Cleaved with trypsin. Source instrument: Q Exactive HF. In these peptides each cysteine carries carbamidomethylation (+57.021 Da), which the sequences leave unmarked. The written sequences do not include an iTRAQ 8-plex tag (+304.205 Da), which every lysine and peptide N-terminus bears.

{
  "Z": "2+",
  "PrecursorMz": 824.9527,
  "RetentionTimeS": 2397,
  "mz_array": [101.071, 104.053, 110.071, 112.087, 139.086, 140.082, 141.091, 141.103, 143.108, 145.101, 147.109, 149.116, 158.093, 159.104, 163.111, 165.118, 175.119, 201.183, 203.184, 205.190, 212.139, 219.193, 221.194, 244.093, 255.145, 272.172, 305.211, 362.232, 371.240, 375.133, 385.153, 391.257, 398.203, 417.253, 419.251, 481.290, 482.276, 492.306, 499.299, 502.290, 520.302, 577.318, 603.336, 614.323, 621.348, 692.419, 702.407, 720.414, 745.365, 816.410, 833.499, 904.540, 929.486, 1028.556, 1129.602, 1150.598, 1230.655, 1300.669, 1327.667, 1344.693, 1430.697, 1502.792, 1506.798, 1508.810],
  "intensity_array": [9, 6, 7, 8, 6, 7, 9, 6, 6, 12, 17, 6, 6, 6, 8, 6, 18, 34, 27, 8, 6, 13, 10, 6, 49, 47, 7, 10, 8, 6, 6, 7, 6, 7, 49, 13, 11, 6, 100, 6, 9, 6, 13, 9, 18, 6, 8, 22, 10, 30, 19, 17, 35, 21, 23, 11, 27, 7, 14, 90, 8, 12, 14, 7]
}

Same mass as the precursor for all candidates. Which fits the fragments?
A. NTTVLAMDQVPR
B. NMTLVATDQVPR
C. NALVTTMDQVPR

A
Tally of matched b and y ions: 18 for A, 8 for B and 10 for C.

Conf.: 99%
Marked peaks: 499.299 y4 | 419.251 b1 | 255.145 y2-NH3 | 272.172 y2 | 929.486 y8 | 816.410 y7 | 1230.655 y11 | 1129.602 y10 | 720.414 b4 | 1028.556 y9 | 833.499 b5 | 175.119 y1 | 621.348 b3 | 904.540 b6 | 481.290 y4-H2O | 603.336 b3-H2O | 482.276 y4-NH3 | 1150.598 b8 | 745.365 y6 | 614.323 y5 | 520.302 b2 | 101.071 immonium Q | 371.240 y3 | 702.407 b4-H2O | 112.087 immonium R-NH3 | 305.211 whole tag | 391.257 a1 | 158.093 y1-NH3 | 692.419 a4 | 104.053 immonium M | 244.093 int(DQ) | 375.133 int(MDQ) | 492.306 a2 | 502.290 b2-H2O